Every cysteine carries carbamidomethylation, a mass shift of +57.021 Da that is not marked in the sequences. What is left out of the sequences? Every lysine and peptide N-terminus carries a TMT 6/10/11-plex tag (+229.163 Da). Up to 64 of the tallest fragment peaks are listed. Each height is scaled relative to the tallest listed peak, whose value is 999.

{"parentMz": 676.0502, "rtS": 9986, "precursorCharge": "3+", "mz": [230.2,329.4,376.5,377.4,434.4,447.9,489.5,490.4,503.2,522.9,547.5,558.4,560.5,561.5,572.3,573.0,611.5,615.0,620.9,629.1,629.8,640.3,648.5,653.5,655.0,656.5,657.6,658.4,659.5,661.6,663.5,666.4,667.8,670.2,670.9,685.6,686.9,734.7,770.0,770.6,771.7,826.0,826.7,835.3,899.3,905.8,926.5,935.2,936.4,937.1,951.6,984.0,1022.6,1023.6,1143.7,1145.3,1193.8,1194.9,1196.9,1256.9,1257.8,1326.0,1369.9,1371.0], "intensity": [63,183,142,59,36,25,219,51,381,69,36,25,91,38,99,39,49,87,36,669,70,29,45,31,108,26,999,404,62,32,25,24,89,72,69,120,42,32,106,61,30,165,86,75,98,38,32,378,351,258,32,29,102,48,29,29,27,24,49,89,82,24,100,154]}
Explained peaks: none made
Candidate: no confident match
Observed mass: 2025.129 Da

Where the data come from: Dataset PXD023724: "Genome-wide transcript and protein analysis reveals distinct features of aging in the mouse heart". Taxonomy: Mus musculus. Sample details: strain: Diversity Outbred; material: heart; mixed in run: 10 mice of ages 6, 12 and 18 months, both sexes. Digest: trypsin. Acquired on Orbitrap Fusion with CID. The fragment scans are low resolution (about ±0.5 m/z).